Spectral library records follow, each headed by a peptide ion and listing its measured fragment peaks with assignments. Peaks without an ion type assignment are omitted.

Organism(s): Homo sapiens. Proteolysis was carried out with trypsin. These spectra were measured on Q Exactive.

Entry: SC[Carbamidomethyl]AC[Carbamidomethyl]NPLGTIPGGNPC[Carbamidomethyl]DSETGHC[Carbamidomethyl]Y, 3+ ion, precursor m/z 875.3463
[
319.107(2) b_3
326.146(6) int. PGGN
342.111(3) y_2
369.213(1) int. PLGT
373.119(2) int. PC[Carbamidomethyl]D
479.168(3) y_3
536.193(4) y_4
576.158(3) b_5-NH3
593.183(10) b_5
613.215(16) y_10(2+)
637.239(6) y_5
690.232(8) b_6
775.785(40) y_14(2+)
803.321(4) b_7
832.336(6) y_15(2+)
853.313(18) y_7
943.377(21) b_9-H2O
961.391(10) b_9
968.343(15) y_8
1056.458(13) b_10-H2O
1128.368(10) y_9
1225.425(100) y_10
1550.565(92) y_14
]
Estimated confidence: 0.99

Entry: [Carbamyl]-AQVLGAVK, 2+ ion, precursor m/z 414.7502
[
129.103(3) y_1-H2O
130.087(2) y_1-NH3
143.118(1) int. LG-CO
147.113(4) y_1
171.113(2) int. LG
185.165(4) int. VL-CO
213.159(3) int. VL
215.114(1) a_2
226.082(2) b_2-NH3
242.150(6) int. LGA
243.109(12) b_2
246.181(8) y_2
270.182(1) int. VLG
317.217(2) y_3
341.218(9) int. QVL
342.178(3) b_3
374.240(34) y_4
487.325(69) y_5
586.393(100) y_6
697.422(33) y_7-NH3
714.456(12) y_7
]
Estimated confidence: 0.85